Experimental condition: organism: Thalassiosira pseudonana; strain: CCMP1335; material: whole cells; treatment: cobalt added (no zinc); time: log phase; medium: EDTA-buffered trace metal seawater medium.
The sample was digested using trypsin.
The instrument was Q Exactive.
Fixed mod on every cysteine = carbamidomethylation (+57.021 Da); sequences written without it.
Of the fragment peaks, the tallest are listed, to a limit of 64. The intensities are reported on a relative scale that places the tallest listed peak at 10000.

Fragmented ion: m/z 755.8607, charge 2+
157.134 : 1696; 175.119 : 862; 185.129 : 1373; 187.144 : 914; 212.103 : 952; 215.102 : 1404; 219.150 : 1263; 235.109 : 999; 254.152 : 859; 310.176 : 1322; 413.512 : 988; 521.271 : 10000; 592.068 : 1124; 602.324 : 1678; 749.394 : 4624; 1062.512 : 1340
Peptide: VDFSGQNLEPNYK
Posterior probability: 0.90
Modifications: none
Elemental formula: C67H99N17O23
Error: -2.1 ppm
Share of listed intensity explained: 51%
Bond coverage: 4 of 12
Precursor neutral mass: 1509.707 Da
Matched peaks:
* 310.18 = y2
* 521.27 = y4
* 1062.51 = y9
* 215.10 = b2
* 212.10 = internal PN
* 235.11 = internal FS